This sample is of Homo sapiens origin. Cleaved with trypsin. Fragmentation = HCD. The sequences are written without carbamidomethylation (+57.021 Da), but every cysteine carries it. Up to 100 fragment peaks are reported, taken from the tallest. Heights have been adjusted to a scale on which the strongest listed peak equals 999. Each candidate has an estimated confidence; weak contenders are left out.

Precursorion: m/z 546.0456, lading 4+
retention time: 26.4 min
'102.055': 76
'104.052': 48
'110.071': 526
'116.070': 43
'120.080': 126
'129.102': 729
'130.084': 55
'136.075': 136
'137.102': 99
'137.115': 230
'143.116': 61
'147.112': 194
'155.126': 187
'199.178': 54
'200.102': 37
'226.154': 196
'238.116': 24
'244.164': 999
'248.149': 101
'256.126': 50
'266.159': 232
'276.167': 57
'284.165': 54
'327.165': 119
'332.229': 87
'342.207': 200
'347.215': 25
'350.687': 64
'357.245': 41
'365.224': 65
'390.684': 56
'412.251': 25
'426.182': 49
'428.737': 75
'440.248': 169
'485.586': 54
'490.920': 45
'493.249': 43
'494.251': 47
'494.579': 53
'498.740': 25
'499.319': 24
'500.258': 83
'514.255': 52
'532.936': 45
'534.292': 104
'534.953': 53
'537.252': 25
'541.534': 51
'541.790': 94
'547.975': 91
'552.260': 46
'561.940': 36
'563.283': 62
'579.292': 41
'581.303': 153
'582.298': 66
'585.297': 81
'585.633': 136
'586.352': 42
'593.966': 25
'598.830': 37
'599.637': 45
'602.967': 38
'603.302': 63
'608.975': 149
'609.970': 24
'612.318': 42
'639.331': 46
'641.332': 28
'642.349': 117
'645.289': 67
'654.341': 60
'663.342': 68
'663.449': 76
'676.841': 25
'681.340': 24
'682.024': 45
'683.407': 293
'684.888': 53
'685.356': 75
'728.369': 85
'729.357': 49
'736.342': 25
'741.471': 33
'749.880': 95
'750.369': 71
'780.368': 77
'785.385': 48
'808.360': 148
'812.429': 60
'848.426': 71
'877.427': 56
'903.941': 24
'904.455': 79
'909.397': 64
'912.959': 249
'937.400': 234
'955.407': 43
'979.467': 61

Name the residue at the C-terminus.
K (lysine).

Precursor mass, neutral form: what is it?
Using (m/z − 1.00728) × 4, the mass is 2180.153 Da.

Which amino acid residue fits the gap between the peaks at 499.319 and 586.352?
The spacing comes out at 87.033. That corresponds to serine (S), residue mass 87.032.

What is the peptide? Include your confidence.
HKVSEFKEGKAQEPSAAIPK
Confidence in the match: secure, 99%

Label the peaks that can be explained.
147.112,y1+
244.164,y2+
357.245,y3+
499.319,y5+
586.352,y6+
683.407,y7+
342.207,y7++
598.830,y12++
663.342,y13++
534.292,y15+++
639.331,y18+++
266.159,b2+
365.224,b3+
581.303,b5+
728.369,b6+
428.737,b7++
493.249,b8++
685.356,b12++
749.880,b13++
500.258,b13+++
585.297,b16+++
912.959,b17++
608.975,b17+++
129.102,y1-H2O+
130.084,y1-NH3+
226.154,y2-H2O+
654.341,y13-H2O++
248.149,b2-H2O+
347.215,b3-H2O+
563.283,b5-H2O+
612.318,b11-H2O++
676.841,b12-NH3++
903.941,b17-H2O++
904.455,b17-NH3++
541.534,p-H2O++++
541.790,p-NH3++++
200.102,int(AQ)
238.116,int(PSA-H2O)
256.126,int(PSA)
276.167,int(FK)
327.165,int(PSAA)
440.248,int(PSAAI)
102.055,Imm-E
110.071,Imm-H
120.080,Imm-F
585.633,b16+++ M+1

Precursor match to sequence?
From the calculated m/z, 546.0470, an error of -2.6 ppm follows.

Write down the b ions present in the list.
b2, b3, b5, b6, b7, b8, b12, b13, b16 and b17.

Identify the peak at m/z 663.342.
The ion y13++ accounts for m/z 663.342: the last 13 residues (EGKAQEPSAAIPK), charge 2+.